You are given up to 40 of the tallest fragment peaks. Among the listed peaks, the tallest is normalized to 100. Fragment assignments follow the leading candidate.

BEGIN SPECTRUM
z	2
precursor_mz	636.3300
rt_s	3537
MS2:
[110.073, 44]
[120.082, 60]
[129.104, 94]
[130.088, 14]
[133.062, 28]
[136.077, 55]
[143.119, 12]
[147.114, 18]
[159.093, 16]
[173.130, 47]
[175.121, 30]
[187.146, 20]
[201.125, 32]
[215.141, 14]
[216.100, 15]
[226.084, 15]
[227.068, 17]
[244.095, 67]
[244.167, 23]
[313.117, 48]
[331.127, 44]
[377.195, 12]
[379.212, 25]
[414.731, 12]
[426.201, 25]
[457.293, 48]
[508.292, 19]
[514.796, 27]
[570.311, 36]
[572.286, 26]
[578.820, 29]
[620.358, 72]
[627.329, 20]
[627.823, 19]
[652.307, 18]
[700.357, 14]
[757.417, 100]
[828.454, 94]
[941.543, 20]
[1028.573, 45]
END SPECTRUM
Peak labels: 147.11: y1+, 244.17: y2+, 457.29: y4+, 620.36: y5+, 757.42: y6+, 379.21: y6++, 828.45: y7+, 414.73: y7++, 941.54: y8+, 1028.57: y9+, 578.82: y10++, 244.10: b2+, 331.13: b3+, 652.31: b6+, 129.10: y1-H2O+, 130.09: y1-NH3+, 570.31: y10-NH3++, 226.08: b2-H2O+, 227.07: b2-NH3+, 313.12: b3-H2O+, 426.20: b4-H2O+, 216.10: a2+, 627.33: p-H2O++, 627.82: p-NH3++, 173.13: internal SL-CO, 201.13: internal SL, 377.20: internal YGR, 110.07: Imm-H, 136.08: Imm-Y
Possible identities:
  DQSLAHYGRPK - confident, 99%
Elemental formula: C55H86N18O17
Precursor mass error: +2.8 ppm
Explained intensity: 80%
Cleavages seen: 9 of 10
Neutral mass: 1270.645 Da

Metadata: The biological source of the sample is Homo sapiens. For these spectra the fragmentation method was HCD.